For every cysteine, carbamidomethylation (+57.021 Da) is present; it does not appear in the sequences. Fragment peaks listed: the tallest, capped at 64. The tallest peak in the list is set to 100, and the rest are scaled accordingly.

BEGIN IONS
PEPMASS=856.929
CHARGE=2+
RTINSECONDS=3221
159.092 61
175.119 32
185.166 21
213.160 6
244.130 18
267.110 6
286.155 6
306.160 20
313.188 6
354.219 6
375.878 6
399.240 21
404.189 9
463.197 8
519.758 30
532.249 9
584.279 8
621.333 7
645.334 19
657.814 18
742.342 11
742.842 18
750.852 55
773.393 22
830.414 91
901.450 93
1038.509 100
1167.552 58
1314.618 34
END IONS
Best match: LVWFEHAGQIQNDR (prob. 99%)
Elemental formula: C77H113N23O22
Theoretical neutral mass: 1711.8431 Da
Bonds covered: 11 of 13
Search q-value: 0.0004
From protein: Nebulin (Neb, A0A571BF58)
Residues: 4997-5010
Observed mass: 1711.843 Da
Labelled peaks:
  175.119 y1 +R
  404.189 y3 +ND
  532.249 y4 +Q
  645.334 y5 +I
  773.393 y6 +Q
  830.414 y7 +G
  901.450 y8 +A
  1038.509 y9 +H
  519.758 y9^2+
  1167.552 y10 +E
  584.279 y10^2+
  1314.618 y11 +F
  657.814 y11^2+
  750.852 y12^2+ +W
  213.160 b2 +LV
  399.240 b3 +W
  742.342 y12-17^2+
  185.166 a2
  267.110 internal-EH
  286.155 internal-VW
  463.197 internal-WFE
  159.092 immonium W
  742.842 y12-17^2+ isotope

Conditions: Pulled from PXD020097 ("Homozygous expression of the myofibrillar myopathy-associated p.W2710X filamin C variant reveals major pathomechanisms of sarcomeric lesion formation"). Sampled organism(s): Mus musculus. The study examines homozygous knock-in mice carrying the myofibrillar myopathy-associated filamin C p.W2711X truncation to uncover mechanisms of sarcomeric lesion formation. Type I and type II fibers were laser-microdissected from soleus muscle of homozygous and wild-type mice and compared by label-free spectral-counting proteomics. Sample conditions: material: soleus muscle fiber sarcoplasm, laser-microdissected; extract: tryptic digest. For digestion, trypsin was used. MS instrument: Q Exactive.